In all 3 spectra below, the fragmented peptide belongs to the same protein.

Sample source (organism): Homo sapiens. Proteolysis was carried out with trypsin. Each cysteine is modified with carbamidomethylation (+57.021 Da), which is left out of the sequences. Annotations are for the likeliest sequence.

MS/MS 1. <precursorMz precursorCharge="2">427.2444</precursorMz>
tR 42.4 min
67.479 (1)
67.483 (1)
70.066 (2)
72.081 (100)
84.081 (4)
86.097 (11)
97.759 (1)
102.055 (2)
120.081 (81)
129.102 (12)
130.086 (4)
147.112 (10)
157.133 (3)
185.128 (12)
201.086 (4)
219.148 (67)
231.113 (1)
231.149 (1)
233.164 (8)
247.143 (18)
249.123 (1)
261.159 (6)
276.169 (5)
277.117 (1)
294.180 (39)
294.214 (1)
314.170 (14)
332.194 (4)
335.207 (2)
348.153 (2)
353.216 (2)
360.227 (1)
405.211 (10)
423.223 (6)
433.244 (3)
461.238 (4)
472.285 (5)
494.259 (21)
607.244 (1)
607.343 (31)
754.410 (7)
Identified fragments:
147.11 → y1 +K
294.18 → y2 +F
423.22 → y3 +E
494.26 → y4 +A
607.34 → y5 +L
754.41 → y6 +F
247.14 → b2 +VF
360.23 → b3 +L
129.10 → y1-H2O
130.09 → y1-NH3
276.17 → y2-H2O
405.21 → y3-H2O
219.15 → a2
157.13 → int LA-CO
185.13 → int LA
201.09 → int AE
233.16 → int FL-CO
249.12 → int EF-CO
261.16 → int FL
277.12 → int EF
314.17 → int LAE
332.19 → int FLA
348.15 → int AEF
461.24 → int FLAE
72.08 → immonium V
84.08 → immonium K-NH3
86.10 → immonium L/I
102.06 → immonium E
120.08 → immonium F
Sequences that fit:
1. VFLAEFK	near certain

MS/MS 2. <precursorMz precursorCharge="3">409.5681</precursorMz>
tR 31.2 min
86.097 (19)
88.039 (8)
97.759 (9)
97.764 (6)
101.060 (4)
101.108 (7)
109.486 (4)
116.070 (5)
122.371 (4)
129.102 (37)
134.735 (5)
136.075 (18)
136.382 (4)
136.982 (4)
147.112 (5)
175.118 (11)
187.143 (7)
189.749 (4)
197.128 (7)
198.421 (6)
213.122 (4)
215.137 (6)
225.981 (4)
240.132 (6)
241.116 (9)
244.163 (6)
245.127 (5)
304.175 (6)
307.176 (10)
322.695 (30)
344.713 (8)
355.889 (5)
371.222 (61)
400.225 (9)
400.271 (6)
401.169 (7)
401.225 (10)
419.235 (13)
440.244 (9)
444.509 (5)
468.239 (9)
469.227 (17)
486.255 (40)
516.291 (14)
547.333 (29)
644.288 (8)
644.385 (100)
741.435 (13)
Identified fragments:
147.11 → y1 +K
244.16 → y2 +P
400.27 → y3 +R
547.33 → y4 +F
644.39 → y5 +P
322.70 → y5^2+
741.44 → y6 +P
371.22 → b3 +KEI
486.26 → b4 +D
129.10 → y1-H2O
240.13 → b2-H2O
241.12 → b2-NH3
468.24 → b4-H2O
469.23 → b4-NH3
101.11 → a1
245.13 → int PF
304.18 → int FR
401.23 → int PFR
86.10 → immonium L/I
88.04 → immonium D
Sequences that fit:
1. KEIDPPFRPK	near certain

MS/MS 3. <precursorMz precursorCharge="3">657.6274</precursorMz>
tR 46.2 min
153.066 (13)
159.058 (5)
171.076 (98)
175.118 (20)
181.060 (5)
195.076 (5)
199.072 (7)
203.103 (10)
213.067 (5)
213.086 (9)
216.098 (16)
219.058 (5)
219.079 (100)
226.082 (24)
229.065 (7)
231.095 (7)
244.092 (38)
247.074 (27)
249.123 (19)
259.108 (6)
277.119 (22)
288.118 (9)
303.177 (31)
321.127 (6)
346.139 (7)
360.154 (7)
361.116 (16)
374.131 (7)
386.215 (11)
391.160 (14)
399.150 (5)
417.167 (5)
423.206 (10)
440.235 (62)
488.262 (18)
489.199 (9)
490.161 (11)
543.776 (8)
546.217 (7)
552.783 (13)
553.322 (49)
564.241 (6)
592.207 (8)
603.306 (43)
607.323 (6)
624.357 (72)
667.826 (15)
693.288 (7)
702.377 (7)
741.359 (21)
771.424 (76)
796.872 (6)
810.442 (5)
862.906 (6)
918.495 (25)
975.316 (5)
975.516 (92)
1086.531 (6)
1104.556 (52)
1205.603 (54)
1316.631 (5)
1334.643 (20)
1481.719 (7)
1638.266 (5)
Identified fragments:
175.12 → y1 +R
303.18 → y2 +Q
440.24 → y3 +H
553.32 → y4 +L
624.36 → y5 +A
771.42 → y6 +F
386.22 → y6^2+
918.50 → y7 +F
975.52 → y8 +G
488.26 → y8^2+
1104.56 → y9 +E
552.78 → y9^2+
1205.60 → y10 +T
603.31 → y10^2+
1334.64 → y11 +E
667.83 → y11^2+
1481.72 → y12 +F
741.36 → y12^2+
862.91 → y14^2+ +NE
247.07 → b2 +DM
361.12 → b3 +N
490.16 → b4 +E
423.21 → y3-NH3
607.32 → y5-NH3
543.78 → y9-H2O^2+
1316.63 → y11-H2O
796.87 → y13-H2O^2+
229.07 → b2-H2O
219.08 → a2
203.10 → int ET-CO
213.09 → int ET-H2O
216.10 → int NE-CO
226.08 → int NE-H2O
231.10 → int ET
244.09 → int NE
249.12 → int EF-CO
259.11 → int EF-H2O
277.12 → int EF
288.12 → int TEG
391.16 → int NEF
Sequences that fit:
1. DMNEFETEGFFALHQR	near certain

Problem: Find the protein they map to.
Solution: Protein kinase C theta type (PRKCQ, Q04759).

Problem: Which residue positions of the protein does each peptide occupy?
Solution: DMNEFETEGFFALHQR (130-145), VFLAEFK (394-400), KEIDPPFRPK (645-654).

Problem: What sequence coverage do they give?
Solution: Out of 706 residues, 33; that is 5%.